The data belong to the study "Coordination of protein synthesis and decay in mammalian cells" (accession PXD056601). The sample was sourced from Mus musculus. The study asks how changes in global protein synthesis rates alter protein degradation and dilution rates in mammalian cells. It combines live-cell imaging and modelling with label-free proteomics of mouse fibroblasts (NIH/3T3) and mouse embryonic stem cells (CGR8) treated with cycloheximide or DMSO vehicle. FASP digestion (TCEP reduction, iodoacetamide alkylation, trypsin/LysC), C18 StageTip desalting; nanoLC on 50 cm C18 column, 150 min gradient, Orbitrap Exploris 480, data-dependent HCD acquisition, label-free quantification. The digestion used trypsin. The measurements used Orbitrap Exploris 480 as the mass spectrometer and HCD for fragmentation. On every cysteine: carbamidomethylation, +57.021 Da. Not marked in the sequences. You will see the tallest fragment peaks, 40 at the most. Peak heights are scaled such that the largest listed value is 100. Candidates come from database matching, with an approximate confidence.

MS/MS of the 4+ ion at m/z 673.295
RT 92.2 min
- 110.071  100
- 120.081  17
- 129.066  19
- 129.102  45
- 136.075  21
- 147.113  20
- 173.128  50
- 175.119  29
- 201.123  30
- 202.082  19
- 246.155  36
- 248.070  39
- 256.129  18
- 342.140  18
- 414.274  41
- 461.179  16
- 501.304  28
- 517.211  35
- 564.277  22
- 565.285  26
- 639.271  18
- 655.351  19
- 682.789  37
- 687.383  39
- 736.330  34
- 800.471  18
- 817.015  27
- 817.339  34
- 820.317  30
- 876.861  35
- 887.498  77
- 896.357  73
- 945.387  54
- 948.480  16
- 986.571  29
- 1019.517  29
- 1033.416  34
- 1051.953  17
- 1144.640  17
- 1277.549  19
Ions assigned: [(175.12, "y1 +R"), (246.16, "y2 +A"), (736.33, "y6"), (896.36, "y7 +C"), (1033.42, "y8 +H"), (517.21, "y8(2+)"), (1277.55, "y10 +PF"), (639.27, "y10(2+)"), (682.79, "y11(2+) +S"), (820.32, "y13(2+) +CD"), (876.86, "y14(2+) +I"), (945.39, "y15(2+) +H"), (1051.95, "y17(2+) +NV"), (817.02, "y20(3+) +SCV"), (129.07, "b2 +GA"), (173.13, "int(IS-CO)"), (201.12, "int(IS)"), (248.07, "int(SC)"), (461.18, "int(SCVN)"), (110.07, "Imm-H"), (120.08, "Imm-F")]
Sequences that fit:
* GAISCVNVHICDSPFHCTMEEAR (99%)
Formula: C110H172N34O37S4
Monoisotopic mass: 2689.1505 Da
Intensity explained: 58%
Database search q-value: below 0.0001
Protein: Inorganic pyrophosphatase 2, mitochondrial (Ppa2, Q91VM9)
Location: 281-303
Organism: Mus musculus
Measured neutral mass: 2689.151 Da
Order not fixed by the main ion series: G1-A2, S4-V6, N7-V8, C11-D12, P14-F15, T18-E21